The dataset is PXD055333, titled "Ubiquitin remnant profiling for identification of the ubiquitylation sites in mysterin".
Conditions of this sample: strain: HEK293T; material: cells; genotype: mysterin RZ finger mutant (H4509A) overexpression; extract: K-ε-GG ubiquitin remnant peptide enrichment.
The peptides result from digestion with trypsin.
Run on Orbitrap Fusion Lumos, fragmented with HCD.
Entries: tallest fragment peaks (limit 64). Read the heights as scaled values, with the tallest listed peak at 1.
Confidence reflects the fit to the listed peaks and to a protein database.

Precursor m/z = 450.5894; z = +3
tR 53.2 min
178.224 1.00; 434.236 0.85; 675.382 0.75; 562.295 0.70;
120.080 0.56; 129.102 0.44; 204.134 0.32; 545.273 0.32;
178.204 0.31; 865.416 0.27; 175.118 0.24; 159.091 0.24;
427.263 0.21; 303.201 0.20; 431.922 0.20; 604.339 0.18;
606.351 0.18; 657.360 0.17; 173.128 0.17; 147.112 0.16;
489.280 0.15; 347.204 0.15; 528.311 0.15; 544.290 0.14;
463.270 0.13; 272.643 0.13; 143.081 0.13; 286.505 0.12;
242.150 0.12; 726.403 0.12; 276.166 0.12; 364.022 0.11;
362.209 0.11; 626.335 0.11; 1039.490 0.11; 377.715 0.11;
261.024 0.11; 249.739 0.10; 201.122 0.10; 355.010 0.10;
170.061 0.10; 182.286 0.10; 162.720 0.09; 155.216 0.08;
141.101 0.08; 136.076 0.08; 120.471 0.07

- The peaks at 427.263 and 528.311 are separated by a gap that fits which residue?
  Taking the difference yields 101.048, in agreement with threonine (T), residue mass 101.048.

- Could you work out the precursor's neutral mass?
  First m/z − 1.00728, then × 3: 1348.746 Da.

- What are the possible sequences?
  K[GG]AITFLQSATR [0.99]

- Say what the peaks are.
  y1 at 175.118; y2 at 276.166; y3 at 347.204; y4 at 434.236; y5 at 562.295; b3 at 427.263; b4 at 528.311; b5 at 675.382; y5-H2O at 544.290; y5-NH3 at 545.273; y5-H2O^2+ at 272.643; int LQ at 242.150; int ITF at 362.209; immonium F at 120.080

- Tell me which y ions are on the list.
  y1, y2, y3, y4 and y5.

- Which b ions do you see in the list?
  b3, b4 and b5.